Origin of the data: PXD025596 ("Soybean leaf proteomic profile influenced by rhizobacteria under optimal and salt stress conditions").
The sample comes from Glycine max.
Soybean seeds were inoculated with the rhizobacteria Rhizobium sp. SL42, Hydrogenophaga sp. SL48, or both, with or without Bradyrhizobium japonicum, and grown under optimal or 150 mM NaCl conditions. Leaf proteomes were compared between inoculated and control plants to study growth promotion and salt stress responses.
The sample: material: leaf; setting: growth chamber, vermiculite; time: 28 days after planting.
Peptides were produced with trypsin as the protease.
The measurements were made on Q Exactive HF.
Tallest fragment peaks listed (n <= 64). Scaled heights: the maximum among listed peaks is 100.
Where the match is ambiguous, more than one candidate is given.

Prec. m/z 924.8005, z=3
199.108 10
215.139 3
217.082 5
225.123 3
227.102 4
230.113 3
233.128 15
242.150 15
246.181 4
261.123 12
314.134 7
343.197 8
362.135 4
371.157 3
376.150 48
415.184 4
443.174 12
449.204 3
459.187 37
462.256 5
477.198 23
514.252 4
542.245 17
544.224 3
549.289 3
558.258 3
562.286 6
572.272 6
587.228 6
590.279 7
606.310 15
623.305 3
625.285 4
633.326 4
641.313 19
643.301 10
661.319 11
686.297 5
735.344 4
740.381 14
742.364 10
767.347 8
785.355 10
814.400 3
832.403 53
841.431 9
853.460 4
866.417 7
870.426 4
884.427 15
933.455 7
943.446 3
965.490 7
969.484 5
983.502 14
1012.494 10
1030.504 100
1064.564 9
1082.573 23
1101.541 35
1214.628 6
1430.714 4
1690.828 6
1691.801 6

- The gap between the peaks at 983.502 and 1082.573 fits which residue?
  Difference 99.071, in line with valine (V) (residue mass 99.068).

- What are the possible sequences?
  IQTPTDEVVVPYDTLAPTPEGSSEVK
Reliability: 99%

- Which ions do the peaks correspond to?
  * 1030.504 = y10
* 832.403 = y8
* 376.150 = int PYD
* 1101.541 = y11
* 1082.573 = b10
* 477.198 = int PYDT
* 641.313 = int PTDEVV
* 542.245 = int PTDEV
* 242.150 = b2
* 884.427 = b8
* 233.128 = int PY-CO
* 606.310 = y6
* 983.502 = b9
* 443.174 = int PTDE
* 261.123 = int PY
* 661.319 = int PYDTLA
* 199.108 = int TP
* 1012.494 = y10-H2O
* 1064.564 = b10-H2O
* 343.197 = b3
* 767.347 = b7-H2O
* 933.455 = y9
* 866.417 = b8-H2O
* 965.490 = b9-H2O
* 590.279 = int PYDTL
* 314.134 = int PTD
* 587.228 = int PEGSSE
* 1690.828 = y16
* 1214.628 = y12
* 462.256 = y4
* 217.082 = int TD
* 735.344 = y7
* 1430.714 = y14
* 246.181 = y2
* 415.184 = int TPTD
* 227.102 = int PE
* 814.400 = y8-H2O
* 225.123 = b2-NH3
* 549.289 = y5
* 215.139 = int TL
* 230.113 = int QT
* 371.157 = int PEGS

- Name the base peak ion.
  You are looking at y10 at m/z 1030.504, which corresponds to the last 10 residues (PTPEGSSEVK), charge 1+.